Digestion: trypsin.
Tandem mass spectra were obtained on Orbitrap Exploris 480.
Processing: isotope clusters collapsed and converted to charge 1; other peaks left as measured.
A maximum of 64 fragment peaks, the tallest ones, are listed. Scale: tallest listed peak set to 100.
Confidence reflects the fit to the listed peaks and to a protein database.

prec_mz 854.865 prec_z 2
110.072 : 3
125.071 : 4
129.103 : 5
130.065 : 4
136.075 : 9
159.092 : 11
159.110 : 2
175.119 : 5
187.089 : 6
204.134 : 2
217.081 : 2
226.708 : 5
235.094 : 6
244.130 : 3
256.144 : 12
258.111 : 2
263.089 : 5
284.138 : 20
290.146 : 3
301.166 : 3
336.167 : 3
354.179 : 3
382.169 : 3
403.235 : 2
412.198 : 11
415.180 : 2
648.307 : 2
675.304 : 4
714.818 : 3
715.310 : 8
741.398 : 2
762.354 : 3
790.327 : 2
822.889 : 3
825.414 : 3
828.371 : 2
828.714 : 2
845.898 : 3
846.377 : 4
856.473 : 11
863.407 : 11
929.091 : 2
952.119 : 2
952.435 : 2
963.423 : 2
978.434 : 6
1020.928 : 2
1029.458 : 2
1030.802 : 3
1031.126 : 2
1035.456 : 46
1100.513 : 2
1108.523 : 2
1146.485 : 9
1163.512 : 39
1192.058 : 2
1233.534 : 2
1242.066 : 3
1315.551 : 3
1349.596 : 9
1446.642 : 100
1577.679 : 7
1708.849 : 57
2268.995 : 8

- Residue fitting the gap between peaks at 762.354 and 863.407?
  Taking the difference yields 101.053, in agreement with threonine (T), residue mass 101.048.

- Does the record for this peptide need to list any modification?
  No modification to report.

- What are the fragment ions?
  159.092 imm. W | 175.119 y1 | 217.081 internal-DT | 235.094 a2 | 256.144 internal-PW-CO | 263.089 b2 | 284.138 internal-PW | 290.146 y2 | 403.235 y3 | 412.198 internal-PWQ | 415.180 internal-MPW | 648.307 y5 | 675.304 y11 2+ | 714.818 y12-H2O 2+ | 715.310 y12-NH3 2+ | 762.354 y6 | 846.377 y7-NH3 | 863.407 y7 | 978.434 y8 | 1035.456 y9 | 1146.485 y10-NH3 | 1163.512 y10 | 1349.596 y11 | 1446.642 y12 | 1577.679 y13

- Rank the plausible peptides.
  MMPWQGDTNNMIDR
Est. probability: 0.99
Alternative assignments: nothing close